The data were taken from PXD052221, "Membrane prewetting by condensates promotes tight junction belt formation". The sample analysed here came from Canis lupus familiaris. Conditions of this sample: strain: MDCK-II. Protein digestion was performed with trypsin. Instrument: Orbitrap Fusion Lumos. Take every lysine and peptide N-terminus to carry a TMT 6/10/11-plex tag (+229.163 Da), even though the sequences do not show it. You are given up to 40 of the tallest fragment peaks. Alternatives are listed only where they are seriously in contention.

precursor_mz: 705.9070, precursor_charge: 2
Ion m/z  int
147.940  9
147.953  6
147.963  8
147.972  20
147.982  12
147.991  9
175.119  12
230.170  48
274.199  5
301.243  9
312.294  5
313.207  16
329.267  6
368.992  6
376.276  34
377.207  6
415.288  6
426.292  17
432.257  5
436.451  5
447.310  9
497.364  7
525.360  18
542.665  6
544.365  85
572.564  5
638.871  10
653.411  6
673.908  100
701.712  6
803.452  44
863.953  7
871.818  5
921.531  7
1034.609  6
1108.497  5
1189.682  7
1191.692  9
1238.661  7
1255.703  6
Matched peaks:
mz,ion
376.276,y1 +K
447.310,y2 +A
544.365,y3 +P
921.531,y6 +VYD
1034.609,y7 +L
377.207,b1 +M[Oxidation]
426.292,b2-64
525.360,b3-64
803.452,b5-64
673.908,parent-64(2+)
230.170,cleaved tag
Plausible peptides:
1. M[Oxidation]LVYDPAK | 98%
Molecular formula: C59[13C]8H109N11[15N]2O17S
Monoisotopic mass: 1409.7994 Da
Error: +0.0 ppm
Matched intensity: 62%
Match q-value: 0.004
Protein match: Cyclin dependent kinase 1 (CDK1, A0A8C0PV66)
Taxon: Canis lupus
Neutral mass: 1409.799 Da
Order not shown by the fragments: V3-D5